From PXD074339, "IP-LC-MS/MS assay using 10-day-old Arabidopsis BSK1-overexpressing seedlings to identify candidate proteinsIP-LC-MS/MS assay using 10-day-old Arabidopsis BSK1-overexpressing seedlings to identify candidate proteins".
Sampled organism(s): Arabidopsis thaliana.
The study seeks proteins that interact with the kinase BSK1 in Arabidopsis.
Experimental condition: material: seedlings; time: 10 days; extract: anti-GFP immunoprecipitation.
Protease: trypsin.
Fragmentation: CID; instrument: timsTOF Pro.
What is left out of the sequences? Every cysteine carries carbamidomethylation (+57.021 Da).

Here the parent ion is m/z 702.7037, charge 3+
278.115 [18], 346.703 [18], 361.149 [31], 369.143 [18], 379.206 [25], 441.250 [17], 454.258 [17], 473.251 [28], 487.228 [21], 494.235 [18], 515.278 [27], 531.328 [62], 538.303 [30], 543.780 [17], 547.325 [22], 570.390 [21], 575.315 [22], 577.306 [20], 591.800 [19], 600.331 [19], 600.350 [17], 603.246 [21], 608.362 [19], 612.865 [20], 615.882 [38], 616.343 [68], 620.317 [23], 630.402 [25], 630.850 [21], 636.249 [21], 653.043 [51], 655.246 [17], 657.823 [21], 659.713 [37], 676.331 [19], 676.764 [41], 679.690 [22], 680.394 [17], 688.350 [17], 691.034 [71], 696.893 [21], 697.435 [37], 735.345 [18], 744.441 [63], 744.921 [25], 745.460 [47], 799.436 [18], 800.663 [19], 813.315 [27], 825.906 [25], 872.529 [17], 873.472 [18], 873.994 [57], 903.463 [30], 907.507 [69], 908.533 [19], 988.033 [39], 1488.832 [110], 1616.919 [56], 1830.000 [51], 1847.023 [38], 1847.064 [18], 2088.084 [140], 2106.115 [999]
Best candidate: MQTEKPLEELYNVKVER - confident, 99%
Modifications: none
Monoisotopic mass: 2105.0827 Da
Precursor error: +3.1 ppm
Matched intensity: 57%
Backbone bonds with an ion: 10 of 16
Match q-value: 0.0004
Cleavage: one end was not made by the enzyme
Order not fixed by the main ion series: P6-E8, E9-L10, K14-R17
Fragment annotation:
| m/z | ion |
|---|---|
| 361.15 | b3 |
| 454.26 | y7^2 |
| 531.33 | y4 |
| 575.32 | y9^2 |
| 591.80 | b10-NH3^2 |
| 616.34 | y15^3 |
| 630.40 | y5 |
| 630.85 | y10-H2O^2 |
| 744.44 | y6 |
| 744.92 | y12^2 |
| 873.47 | y14^2 |
| 907.51 | y7 |
| 988.03 | y16^2 |
| 1488.83 | y12 |
| 1616.92 | y13 |
| 1830.00 | y15-NH3 |
| 1847.02 | y15 |
| 2106.12 | parent |